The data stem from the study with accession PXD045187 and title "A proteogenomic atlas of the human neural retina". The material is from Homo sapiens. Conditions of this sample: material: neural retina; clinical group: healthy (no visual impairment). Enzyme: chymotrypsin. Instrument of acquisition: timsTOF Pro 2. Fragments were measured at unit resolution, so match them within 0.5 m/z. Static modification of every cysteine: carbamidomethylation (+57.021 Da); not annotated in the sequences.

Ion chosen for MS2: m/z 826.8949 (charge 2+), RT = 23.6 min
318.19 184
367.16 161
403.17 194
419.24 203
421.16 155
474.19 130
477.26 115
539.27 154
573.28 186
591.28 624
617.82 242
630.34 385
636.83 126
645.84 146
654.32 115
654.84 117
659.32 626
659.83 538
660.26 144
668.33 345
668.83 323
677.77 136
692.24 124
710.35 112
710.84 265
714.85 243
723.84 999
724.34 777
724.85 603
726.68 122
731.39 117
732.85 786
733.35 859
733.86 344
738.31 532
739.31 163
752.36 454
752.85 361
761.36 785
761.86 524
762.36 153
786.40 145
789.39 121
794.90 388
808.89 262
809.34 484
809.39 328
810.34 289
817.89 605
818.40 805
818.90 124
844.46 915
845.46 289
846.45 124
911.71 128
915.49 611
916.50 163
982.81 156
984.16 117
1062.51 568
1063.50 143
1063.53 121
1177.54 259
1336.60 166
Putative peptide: GESTVRTIAM[Oxidation]DGTEGL
Confidence: 99%
Modifications: oxidation on M10 | Monoisotopic mass: 1651.7723 Da | Intensity explained: 42% | Backbone bonds with an ion: 11 of 15 | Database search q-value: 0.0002 | From protein: ATP synthase F(1) complex subunit beta, mitochondrial (ATP5F1B, P06576) | Precursor neutral mass: 1651.775 Da
Fragment assignments:
318.19 y3
419.24 y4
591.28 y6
738.31 y7
809.34 y8
474.19 b5
630.34 b6
731.39 b7
844.46 b8
915.49 b9
1062.51 b10
1177.54 b11
617.82 b12(2+)
668.33 b13(2+)
732.85 b14(2+)
761.36 b15(2+)
573.28 y6-18
817.89 precursor-18(2+)
739.31 y7+i
845.46 b8+i
916.50 b9+i
1063.50 b10+i